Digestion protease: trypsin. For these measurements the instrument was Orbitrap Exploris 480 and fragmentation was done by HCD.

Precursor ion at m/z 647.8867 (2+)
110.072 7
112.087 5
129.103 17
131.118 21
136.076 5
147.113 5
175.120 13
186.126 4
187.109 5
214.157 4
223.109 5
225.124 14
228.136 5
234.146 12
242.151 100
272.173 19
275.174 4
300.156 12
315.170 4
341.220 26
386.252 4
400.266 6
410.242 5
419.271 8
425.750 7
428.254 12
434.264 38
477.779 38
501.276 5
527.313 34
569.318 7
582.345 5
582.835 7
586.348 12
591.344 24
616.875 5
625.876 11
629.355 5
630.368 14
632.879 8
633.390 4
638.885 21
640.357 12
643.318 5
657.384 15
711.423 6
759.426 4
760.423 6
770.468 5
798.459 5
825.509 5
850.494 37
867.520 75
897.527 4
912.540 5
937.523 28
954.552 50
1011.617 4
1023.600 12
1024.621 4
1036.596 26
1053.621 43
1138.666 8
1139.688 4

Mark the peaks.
{"y1": 175.120, "y2": 272.173, "y5": 586.348, "y6": 657.384, "y7": 770.468, "y8": 867.520, "y8²⁺": 434.264, "y9": 954.552, "y9²⁺": 477.779, "y10": 1053.621, "y10²⁺": 527.313, "y11²⁺": 591.344, "b2": 242.151, "b3": 341.220, "b4": 428.254, "b10": 1023.600, "y5-NH3": 569.318, "y6-NH3": 640.357, "y8-NH3": 850.494, "y8-NH3²⁺": 425.750, "y9-NH3": 937.523, "y10-NH3": 1036.596, "y11-NH3²⁺": 582.835, "b2-NH3": 225.124, "b4-H2O": 410.242, "a2": 214.157, "prec-H2O²⁺": 638.885, "internal-VS": 187.109, "internal-QV": 228.136, "internal-QVS": 315.170, "R-NH3 immonium": 112.087}

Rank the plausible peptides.
LQVSPIAGTRPR (99%)

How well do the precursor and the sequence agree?
Since the calculated m/z is 647.8831, the error works out to +5.5 ppm.

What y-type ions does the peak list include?
y1, y2, y5, y6, y7, y8, y9, y10 and y11.

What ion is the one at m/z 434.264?
m/z 434.264 represents y8²⁺, namely the last 8 residues (PIAGTRPR), charge 2+.